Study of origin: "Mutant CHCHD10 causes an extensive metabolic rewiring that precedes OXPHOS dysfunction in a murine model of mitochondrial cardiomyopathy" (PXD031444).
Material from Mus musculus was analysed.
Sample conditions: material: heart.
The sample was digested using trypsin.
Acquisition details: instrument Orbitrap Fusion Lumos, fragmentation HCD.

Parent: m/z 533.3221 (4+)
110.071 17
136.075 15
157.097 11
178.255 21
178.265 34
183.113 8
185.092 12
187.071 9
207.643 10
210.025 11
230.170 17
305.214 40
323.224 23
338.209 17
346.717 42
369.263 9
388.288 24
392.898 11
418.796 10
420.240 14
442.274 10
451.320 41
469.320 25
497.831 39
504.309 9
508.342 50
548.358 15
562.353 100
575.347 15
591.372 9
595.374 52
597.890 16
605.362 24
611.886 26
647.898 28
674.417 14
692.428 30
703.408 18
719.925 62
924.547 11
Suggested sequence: (+304.21)-K(+304.21)VTGEVTDPSGK(+304.21)
Certainty: 99%
Modifications: a TMTpro tag on the N-terminus, a TMTpro tag on K1 and a TMTpro tag on K12; Chemical formula: C75[13C]21H163N17[15N]6O29; Error: +3.7 ppm; Backbone bonds with an ion: 10 of 11; From protein: Oxysterol-binding protein 1 (Osbp, Q3B7Z2); Organism: Mus musculus; Precursor neutral mass: 2129.259 Da
Assignments: 157.097: PS-CO internal, 185.092: PS internal, 187.071: GE internal, 305.214: whole tag, 346.717: y4++, 369.263: b1++, 418.796: b2++, 451.320: y1+, 469.320: b3++, 497.831: b4++, 508.342: y2+, 562.353: b5++, 595.374: y3+, 611.886: b6++, 674.417: y4-H2O+, 692.428: y4+, 719.925: b8++